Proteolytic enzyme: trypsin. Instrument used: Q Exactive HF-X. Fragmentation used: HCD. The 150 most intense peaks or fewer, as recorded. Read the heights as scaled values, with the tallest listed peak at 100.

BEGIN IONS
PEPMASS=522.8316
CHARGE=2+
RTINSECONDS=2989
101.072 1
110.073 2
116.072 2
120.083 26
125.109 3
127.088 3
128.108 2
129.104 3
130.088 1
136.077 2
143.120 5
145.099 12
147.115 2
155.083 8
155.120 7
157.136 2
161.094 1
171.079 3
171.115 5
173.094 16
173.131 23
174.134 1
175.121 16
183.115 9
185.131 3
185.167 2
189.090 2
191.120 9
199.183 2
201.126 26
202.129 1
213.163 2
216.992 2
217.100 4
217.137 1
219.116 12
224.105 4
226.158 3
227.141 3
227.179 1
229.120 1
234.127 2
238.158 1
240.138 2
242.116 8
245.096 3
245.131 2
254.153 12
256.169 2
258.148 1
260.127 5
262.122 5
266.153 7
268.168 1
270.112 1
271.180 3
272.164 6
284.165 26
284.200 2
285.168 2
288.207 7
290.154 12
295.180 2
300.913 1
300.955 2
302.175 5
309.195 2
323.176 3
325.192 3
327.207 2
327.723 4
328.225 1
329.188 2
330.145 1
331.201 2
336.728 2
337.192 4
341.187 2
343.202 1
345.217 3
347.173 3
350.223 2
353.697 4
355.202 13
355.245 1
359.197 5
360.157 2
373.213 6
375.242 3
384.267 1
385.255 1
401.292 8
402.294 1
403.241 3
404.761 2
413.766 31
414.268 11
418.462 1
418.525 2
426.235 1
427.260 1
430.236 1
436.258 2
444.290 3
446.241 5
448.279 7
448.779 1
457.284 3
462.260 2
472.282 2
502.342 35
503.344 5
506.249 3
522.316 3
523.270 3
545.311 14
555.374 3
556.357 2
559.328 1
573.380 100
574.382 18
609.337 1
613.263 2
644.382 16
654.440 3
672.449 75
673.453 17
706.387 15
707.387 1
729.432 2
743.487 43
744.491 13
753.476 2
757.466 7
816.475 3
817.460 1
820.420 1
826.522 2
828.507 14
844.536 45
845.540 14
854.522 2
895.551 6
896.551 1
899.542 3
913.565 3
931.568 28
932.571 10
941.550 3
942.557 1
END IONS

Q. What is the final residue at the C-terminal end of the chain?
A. It is arginine (R).

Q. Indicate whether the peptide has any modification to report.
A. No modifications to list.

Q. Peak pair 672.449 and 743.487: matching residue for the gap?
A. They sit 71.038 apart, and that matches alanine (A) (residue mass 71.037).

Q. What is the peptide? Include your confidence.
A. LSTAVATILR, very high, 99%

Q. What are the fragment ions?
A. 143.120: internal-AV-CO | 145.099: internal-TA-CO | 155.083: internal-TA-H2O | 161.094: internal-ST-CO | 171.079: internal-ST-H2O | 171.115: internal-AV | 173.094: internal-TA | 173.131: a2 | 174.134: a2 M+1 | 175.121: y1 | 183.115: b2-H2O | 189.090: internal-ST | 199.183: internal-IL-CO | 201.126: b2 | 202.129: b2 M+1 | 227.179: internal-IL | 242.116: internal-STA-H2O | 254.153: internal-TAV-H2O | 260.127: internal-STA | 271.180: y2-NH3 | 272.164: internal-TAV | 284.165: b3-H2O | 285.168: b3-H2O M+1 | 288.207: y2 | 302.175: b3 | 327.723: y6-H2O^2 | 328.225: internal-TIL | 336.728: y6^2 | 343.202: internal-TAVA | 345.217: a4 | 355.202: b4-H2O | 359.197: internal-STAV | 373.213: b4 | 384.267: y3-NH3 | 401.292: y3 | 402.294: y3 M+1 | 413.766: y8-H2O^2 | 414.268: y8-H2O^2 M+1 | 444.290: a5 | 457.284: y9-H2O^2 | 472.282: b5 | 502.342: y4 | 503.344: y4 M+1 | 555.374: y5-H2O | 556.357: y5-NH3 | 573.380: y5 | 574.382: y5 M+1 | 654.440: y6-H2O | 672.449: y6 | 673.453: y6 M+1 | 743.487: y7 | 744.491: y7 M+1 | 826.522: y8-H2O | 844.536: y8 | 845.540: y8 M+1 | 913.565: y9-H2O | 931.568: y9 | 932.571: y9 M+1
Probably mixed in: FAALVVVGDR [z=2] - 219.116: b2 | 290.154: b3 | 347.173: y3 | 403.241: b4 | 446.241: y4 | 545.311: y5 | 644.382: y6 | 757.466: b8 | 828.507: y8 | 899.542: y9